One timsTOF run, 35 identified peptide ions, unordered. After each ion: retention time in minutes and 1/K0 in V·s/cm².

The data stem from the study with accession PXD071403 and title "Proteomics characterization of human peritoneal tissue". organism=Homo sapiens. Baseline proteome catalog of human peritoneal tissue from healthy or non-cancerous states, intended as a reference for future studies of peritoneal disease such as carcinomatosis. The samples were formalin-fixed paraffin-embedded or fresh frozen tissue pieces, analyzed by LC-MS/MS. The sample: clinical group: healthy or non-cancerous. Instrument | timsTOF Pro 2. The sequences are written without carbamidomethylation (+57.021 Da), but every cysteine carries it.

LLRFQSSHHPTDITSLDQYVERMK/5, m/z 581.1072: 24.8 min, 1/K0 0.832
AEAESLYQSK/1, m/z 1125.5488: 8.2 min, 1/K0 1.422
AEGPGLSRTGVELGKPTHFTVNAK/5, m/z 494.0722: 15.5 min, 1/K0 0.827
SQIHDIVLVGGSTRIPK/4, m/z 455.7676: 17.9 min, 1/K0 0.809
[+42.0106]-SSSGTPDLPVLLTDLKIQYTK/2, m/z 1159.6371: 38.7 min, 1/K0 1.253
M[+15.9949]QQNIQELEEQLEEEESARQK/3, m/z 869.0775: 25.5 min, 1/K0 1.026
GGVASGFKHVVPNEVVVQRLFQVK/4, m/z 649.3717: 28.3 min, 1/K0 0.904
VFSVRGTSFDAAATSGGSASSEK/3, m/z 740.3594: 16.4 min, 1/K0 1.019
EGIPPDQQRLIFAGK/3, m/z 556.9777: 19.1 min, 1/K0 0.838
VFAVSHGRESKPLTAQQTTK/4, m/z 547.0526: 6.7 min, 1/K0 0.835
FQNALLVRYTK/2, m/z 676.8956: 17.7 min, 1/K0 0.972
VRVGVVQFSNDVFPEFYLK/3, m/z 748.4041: 35.0 min, 1/K0 0.898
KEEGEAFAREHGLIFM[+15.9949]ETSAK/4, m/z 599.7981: 16.1 min, 1/K0 0.814
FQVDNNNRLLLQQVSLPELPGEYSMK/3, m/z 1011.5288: 33.8 min, 1/K0 0.992
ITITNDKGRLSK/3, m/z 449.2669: 6.2 min, 1/K0 0.723
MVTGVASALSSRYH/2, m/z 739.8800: 16.6 min, 1/K0 1.046
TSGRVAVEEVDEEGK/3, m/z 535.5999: 8.3 min, 1/K0 0.776
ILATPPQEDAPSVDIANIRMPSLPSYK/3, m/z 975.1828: 32.4 min, 1/K0 1.027
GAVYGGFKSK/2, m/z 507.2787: 6.7 min, 1/K0 0.852
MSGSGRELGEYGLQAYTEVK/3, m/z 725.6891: 22.2 min, 1/K0 0.953
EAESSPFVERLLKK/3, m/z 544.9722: 20.0 min, 1/K0 0.783
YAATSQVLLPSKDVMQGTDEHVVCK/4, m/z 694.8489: 20.4 min, 1/K0 0.929
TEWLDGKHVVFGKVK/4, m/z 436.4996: 16.3 min, 1/K0 0.755
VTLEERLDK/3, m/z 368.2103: 10.0 min, 1/K0 0.674
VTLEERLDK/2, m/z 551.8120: 10.0 min, 1/K0 0.861
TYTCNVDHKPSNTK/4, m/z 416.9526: 4.2 min, 1/K0 0.723
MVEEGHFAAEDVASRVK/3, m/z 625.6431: 14.5 min, 1/K0 0.876
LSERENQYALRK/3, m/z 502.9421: 6.0 min, 1/K0 0.755
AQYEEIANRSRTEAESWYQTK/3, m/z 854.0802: 20.6 min, 1/K0 0.974
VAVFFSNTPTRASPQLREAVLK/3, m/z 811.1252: 23.1 min, 1/K0 0.979
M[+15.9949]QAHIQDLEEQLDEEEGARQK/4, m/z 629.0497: 18.5 min, 1/K0 0.888
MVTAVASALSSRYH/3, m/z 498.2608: 18.1 min, 1/K0 0.829
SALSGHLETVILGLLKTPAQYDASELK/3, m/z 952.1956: 38.6 min, 1/K0 1.039
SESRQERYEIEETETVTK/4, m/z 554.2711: 10.0 min, 1/K0 0.798
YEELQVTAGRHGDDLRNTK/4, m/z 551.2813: 9.6 min, 1/K0 0.784